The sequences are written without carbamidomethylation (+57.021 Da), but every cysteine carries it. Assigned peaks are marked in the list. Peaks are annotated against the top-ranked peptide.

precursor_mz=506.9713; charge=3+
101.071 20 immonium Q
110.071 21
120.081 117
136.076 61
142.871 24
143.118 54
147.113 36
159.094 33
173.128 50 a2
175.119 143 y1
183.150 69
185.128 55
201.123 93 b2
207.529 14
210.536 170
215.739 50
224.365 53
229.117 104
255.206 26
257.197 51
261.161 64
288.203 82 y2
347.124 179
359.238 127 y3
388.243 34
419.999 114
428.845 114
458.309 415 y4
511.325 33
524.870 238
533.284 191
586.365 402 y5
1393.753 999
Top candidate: VTPPPLGTGLQVALR, probable, 90%
Mods: none; Formula: C69H119N19O19; Calculated monoisotopic mass: 1517.8930 Da; Intensity explained: 31%; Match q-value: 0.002; Source protein: Beta-adaptin appendage C-terminal subdomain domain-containing protein (CHLRE_11g478156v5, A0A2K3D8H2); Measured neutral mass: 1517.892 Da; Order not fixed by the main ion series: V1-T2, P3-L10

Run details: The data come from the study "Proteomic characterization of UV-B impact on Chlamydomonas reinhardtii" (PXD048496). Organism: Chlamydomonas reinhardtii. Conditions of this sample: material: cells, membrane-enriched pellet; treatment: UV-B; time: 16 h; medium: High Salt Medium. Protein cleavage by trypsin. Spectrometer: Q Exactive HF.